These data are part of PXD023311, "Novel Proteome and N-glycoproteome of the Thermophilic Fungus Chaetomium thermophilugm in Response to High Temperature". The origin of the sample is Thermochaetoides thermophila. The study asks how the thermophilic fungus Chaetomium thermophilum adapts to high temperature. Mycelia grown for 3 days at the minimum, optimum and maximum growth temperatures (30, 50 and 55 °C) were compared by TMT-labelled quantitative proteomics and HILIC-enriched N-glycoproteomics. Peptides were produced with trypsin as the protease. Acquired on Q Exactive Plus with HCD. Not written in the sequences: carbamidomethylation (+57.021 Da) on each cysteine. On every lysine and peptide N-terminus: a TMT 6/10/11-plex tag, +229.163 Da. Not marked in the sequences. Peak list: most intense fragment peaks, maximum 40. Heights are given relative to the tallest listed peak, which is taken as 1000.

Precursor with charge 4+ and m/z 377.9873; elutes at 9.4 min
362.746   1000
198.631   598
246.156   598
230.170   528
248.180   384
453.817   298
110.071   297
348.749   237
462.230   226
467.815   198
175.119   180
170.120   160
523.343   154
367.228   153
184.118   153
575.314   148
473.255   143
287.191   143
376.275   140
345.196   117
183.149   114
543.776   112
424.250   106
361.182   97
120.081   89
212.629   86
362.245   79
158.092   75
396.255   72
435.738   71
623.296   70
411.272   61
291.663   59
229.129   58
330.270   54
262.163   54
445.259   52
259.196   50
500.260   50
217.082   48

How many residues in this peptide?
9 residues in total.

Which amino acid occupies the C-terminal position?
Arginine (R)

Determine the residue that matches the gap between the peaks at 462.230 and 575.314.
Spacing 113.084 -> leucine or isoleucine (L/I), residue mass 113.084.

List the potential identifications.
1. HKPIITDAR | 0.99

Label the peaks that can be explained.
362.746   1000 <b2++>
198.631   598 <unassigned>
246.156   598 <y2+>
230.170   528 <whole tag>
248.180   384 <unassigned>
453.817   298 <unassigned>
110.071   297 <Imm-H>
348.749   237 <unassigned>
462.230   226 <y4+>
467.815   198 <b4++>
175.119   180 <y1+>
170.120   160 <unassigned>
523.343   154 <unassigned>
367.228   153 <b1+>
184.118   153 <b1++>
575.314   148 <y5+>
473.255   143 <unassigned>
287.191   143 <unassigned>
376.275   140 <unassigned>
345.196   117 <unassigned>
183.149   114 <unassigned>
543.776   112 <unassigned>
424.250   106 <unassigned>
361.182   97 <y3+>
120.081   89 <unassigned>
212.629   86 <unassigned>
362.245   79 <unassigned>
158.092   75 <y1-NH3+>
396.255   72 <unassigned>
435.738   71 <unassigned>
623.296   70 <unassigned>
411.272   61 <b3++>
291.663   59 <unassigned>
229.129   58 <y2-NH3+>
330.270   54 <unassigned>
262.163   54 <unassigned>
445.259   52 <unassigned>
259.196   50 <unassigned>
500.260   50 <unassigned>
217.082   48 <int TD>